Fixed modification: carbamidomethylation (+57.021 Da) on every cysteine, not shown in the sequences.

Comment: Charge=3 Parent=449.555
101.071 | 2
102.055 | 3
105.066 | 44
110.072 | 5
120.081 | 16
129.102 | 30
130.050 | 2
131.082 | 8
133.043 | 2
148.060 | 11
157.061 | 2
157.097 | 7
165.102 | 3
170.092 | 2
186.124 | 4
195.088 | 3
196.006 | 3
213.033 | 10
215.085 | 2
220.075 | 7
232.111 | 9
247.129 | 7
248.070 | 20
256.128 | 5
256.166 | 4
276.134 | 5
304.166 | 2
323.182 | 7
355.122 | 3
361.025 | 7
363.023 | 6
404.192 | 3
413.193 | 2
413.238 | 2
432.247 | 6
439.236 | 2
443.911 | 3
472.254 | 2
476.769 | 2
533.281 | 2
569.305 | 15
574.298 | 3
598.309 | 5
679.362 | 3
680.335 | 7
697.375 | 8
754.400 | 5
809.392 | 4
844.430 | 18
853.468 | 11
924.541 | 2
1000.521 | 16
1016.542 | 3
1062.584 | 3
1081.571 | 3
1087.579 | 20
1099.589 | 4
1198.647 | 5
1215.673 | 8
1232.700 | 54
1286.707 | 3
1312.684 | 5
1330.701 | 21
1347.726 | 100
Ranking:
1. SCVGVFQHGKVE [firm, 99%]
Modified residues: only the fixed ones; Observed mass: 1345.643 Da; Residues whose order the peaks leave open: S1-C2, F6-Q7, G9-K10
Marked peaks:
immonium Q 101.071
immonium E 102.055
immonium H 110.072
immonium F 120.081
y1-H2O 130.050
immonium C(cam) 133.043
y1 148.060
a2 220.075
y2 247.129
b2 248.070
internal VGV 256.166
internal GVF 304.166
internal HGK 323.182
internal FQH 413.193
y4 432.247
y8(2+) 472.254
y5 569.305
y6-NH3 680.335
y7 844.430
y9 1000.521
y10-H2O 1081.571
y10 1099.589

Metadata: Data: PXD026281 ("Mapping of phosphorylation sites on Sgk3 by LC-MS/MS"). Organism: Homo sapiens. Sample conditions: strain: HEK 293T cells (expression host); material: purified recombinant Sgk3 protein; extract: GluC digest. Proteins were digested with Glu-C. Tandem mass spectra were obtained on Q Exactive. Charge deconvolution was applied to those fragments whose charge was readable.